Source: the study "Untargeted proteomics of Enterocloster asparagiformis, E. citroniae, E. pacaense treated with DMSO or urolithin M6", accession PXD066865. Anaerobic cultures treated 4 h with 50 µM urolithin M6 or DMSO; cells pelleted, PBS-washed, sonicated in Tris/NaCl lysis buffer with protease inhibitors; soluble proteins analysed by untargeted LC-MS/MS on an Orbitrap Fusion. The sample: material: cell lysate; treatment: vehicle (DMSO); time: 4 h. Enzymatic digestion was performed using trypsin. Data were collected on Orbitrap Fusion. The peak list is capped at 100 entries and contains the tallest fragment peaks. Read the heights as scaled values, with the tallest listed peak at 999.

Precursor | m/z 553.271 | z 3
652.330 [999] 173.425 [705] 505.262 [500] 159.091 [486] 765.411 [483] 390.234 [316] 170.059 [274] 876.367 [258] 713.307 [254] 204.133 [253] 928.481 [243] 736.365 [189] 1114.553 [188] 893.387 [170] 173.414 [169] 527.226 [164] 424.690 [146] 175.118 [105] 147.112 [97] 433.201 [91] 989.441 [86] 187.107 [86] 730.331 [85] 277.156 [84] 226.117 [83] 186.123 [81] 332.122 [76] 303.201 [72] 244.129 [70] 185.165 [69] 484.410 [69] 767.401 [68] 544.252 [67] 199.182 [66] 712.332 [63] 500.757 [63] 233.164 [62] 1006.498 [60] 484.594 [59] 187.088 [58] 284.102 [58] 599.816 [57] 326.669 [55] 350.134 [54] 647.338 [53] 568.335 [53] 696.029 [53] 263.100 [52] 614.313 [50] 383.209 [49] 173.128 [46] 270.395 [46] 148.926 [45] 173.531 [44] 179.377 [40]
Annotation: 147.112 y1 | 159.091 immonium W | 186.123 y2-H2O | 187.107 y2-NH3 | 204.133 y2 | 244.129 y5-H2O²⁺ | 263.100 internal FD | 277.156 internal YL | 284.102 b2-NH3 | 303.201 y3 | 326.669 y6²⁺ | 332.122 internal FDS-H2O | 350.134 internal FDS | 383.209 y7²⁺ | 390.234 y4 | 505.262 y5 | 527.226 b4-NH3 | 544.252 b4 | 652.330 y6 | 713.307 b5-NH3 | 730.331 b5 | 736.365 y12²⁺ | 765.411 y7 | 876.367 b6-NH3 | 893.387 b6 | 928.481 y8 | 989.441 b7-NH3 | 1114.553 y9
Top hit: WNDKWYLFDSVGK (confidence 0.99)
PTMs: none
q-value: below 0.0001
Measured neutral mass: 1656.791 Da